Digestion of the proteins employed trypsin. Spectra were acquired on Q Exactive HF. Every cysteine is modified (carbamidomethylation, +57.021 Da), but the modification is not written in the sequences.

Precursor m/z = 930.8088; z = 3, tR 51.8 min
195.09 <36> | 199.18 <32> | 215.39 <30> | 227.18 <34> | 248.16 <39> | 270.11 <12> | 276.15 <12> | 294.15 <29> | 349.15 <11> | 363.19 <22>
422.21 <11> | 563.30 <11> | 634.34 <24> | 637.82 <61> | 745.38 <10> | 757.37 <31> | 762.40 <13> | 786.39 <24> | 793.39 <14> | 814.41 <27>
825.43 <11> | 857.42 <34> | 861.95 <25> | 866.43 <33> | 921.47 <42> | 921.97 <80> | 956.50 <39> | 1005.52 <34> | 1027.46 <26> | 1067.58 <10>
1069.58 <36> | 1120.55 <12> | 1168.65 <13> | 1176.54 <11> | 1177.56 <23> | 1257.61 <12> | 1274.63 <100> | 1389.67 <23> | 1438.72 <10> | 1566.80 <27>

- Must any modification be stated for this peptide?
  No, there is none to report.

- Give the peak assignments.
  y2 +TK = 248.16, y3 +D = 363.19, y5 +TV = 563.30, y6 +A = 634.34, y7 +Q = 762.40, y10 +GSV = 1005.52, y11 +D = 1120.55, y12 +G = 1177.56, y13 +P = 1274.63, y13++ = 637.82, b2 +LI = 227.18, b9 = 956.50, b10 +I = 1069.58, b11 +V = 1168.65, y7-NH3 = 745.38, y13-NH3 = 1257.61, a2 = 199.18, int. PGD = 270.11, int. YAN = 349.15

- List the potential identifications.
  LILTNSEGQIVYANPGDGSVQATVDTK
ID confidence: 0.99

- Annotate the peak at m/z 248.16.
  You are looking at y2 at m/z 248.16, which corresponds to the last 2 residues (TK), charge 1+.

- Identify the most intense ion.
  m/z 1274.63 represents y13, namely the last 13 residues (PGDGSVQATVDTK), charge 1+.